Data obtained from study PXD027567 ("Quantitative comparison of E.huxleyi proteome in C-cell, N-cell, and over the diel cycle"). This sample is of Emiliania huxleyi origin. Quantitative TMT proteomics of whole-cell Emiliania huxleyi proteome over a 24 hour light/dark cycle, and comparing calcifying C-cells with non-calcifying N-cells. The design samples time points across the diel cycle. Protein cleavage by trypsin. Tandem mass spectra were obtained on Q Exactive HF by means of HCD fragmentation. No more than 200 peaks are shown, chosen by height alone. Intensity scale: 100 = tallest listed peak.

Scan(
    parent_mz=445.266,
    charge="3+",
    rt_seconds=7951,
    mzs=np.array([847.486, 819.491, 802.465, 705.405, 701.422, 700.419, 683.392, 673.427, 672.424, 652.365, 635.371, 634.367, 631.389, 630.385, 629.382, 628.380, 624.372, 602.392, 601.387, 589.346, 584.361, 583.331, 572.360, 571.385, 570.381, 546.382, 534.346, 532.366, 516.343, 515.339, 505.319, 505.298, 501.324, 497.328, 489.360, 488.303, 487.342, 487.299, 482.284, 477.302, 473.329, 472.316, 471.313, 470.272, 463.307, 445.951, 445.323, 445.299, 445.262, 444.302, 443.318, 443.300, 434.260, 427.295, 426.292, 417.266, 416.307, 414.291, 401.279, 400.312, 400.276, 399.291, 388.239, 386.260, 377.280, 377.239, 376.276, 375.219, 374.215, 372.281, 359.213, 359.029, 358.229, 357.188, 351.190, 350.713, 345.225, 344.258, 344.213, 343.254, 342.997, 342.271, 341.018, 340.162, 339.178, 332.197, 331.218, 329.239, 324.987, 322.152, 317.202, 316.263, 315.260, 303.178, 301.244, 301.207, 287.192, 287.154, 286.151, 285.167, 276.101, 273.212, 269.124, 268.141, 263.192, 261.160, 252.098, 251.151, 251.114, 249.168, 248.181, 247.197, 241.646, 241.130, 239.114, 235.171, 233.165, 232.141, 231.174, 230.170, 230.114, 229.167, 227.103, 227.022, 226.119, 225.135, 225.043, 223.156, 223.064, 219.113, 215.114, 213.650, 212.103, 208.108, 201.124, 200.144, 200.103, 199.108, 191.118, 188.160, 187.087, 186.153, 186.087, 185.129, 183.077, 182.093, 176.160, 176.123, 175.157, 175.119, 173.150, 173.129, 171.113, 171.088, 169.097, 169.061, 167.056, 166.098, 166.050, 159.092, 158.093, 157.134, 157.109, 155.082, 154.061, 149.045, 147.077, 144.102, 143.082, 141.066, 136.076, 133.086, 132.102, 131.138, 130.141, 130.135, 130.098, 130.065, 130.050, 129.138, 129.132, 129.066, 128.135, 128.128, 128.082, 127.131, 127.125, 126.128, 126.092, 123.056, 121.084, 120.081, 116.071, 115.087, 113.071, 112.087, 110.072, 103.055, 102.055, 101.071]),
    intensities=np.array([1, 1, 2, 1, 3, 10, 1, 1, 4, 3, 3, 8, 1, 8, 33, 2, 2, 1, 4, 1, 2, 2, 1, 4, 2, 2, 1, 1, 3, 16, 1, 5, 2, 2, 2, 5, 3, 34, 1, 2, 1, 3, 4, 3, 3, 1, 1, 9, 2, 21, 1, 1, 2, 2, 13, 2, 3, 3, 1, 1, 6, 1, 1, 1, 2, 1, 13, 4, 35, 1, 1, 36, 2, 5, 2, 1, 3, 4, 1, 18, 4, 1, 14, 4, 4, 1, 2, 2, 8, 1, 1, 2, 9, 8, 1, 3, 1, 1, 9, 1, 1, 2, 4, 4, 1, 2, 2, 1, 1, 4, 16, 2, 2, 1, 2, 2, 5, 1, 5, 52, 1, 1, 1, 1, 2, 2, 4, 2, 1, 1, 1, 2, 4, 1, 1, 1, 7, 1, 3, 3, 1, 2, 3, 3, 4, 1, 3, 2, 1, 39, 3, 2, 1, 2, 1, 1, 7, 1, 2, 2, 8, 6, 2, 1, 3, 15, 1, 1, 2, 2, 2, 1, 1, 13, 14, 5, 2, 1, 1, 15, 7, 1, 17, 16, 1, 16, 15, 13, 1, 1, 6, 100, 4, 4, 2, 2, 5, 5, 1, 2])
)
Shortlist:
1. (+229.16)-LTANAFLAQR [99%]
PTMs: a TMT 6/10/11-plex tag on the N-terminus | Theoretical neutral mass: 1332.7717 Da | Share of listed intensity explained: 63% | Order not shown by the fragments: T2-A3
Ion assignments: 101.071 = imm Q; 112.087 = imm R-NH3; 120.081 = imm F; 121.084 = imm F iso1; 126.128 = tag reporter; 127.125 = tag reporter; 127.131 = tag reporter; 128.128 = tag reporter; 128.135 = tag reporter; 129.132 = tag reporter; 129.138 = tag reporter; 130.135 = tag reporter; 130.141 = tag reporter; 131.138 = tag reporter; 157.109 = y1-H2O; 157.134 = int(LA-CO); 158.093 = y1-NH3; 175.119 = y1; 176.123 = y1 iso1; 185.129 = int(LA); 186.087 = int(AN); 191.118 = int(AF-CO); 200.103 = int(AQ); 219.113 = int(AF); 230.170 = tag ion; 231.174 = tag ion iso1; 233.165 = int(FL-CO); 261.160 = int(FL); 285.167 = y2-H2O; 286.151 = y2-NH3; 287.154 = y2-NH3 iso1; 303.178 = y2; 315.260 = a1; 316.263 = a1 iso1; 332.197 = int(AFL); 343.254 = b1; 344.258 = b1 iso1; 357.188 = y3-NH3; 374.215 = y3; 375.219 = y3 iso1; 416.307 = a2; 426.292 = b2-H2O; 427.295 = b2-H2O iso1; 445.262 = parent^3; 470.272 = y4-NH3; 487.299 = y4; 487.342 = a3; 488.303 = y4 iso1; 497.328 = b3-H2O; 515.339 = b3; 516.343 = b3 iso1; 601.387 = a4; 602.392 = a4 iso1; 629.382 = b4; 630.385 = b4 iso1; 631.389 = b4 iso2; 634.367 = y5; 635.371 = y5 iso1; 672.424 = a5; 673.427 = a5 iso1; 683.392 = b5-NH3; 700.419 = b5; 701.422 = b5 iso1; 705.405 = y6; 819.491 = a6; 847.486 = b6
Further peaks fit a co-eluting peptide: (+229.16)-FGAFVTHIGR, charge 3, m/z 445.26; its peaks: 232.141 = y2; 345.225 = y3; 434.260 = b2; 482.284 = y4; 505.298 = b3; 583.331 = y5; 652.365 = b4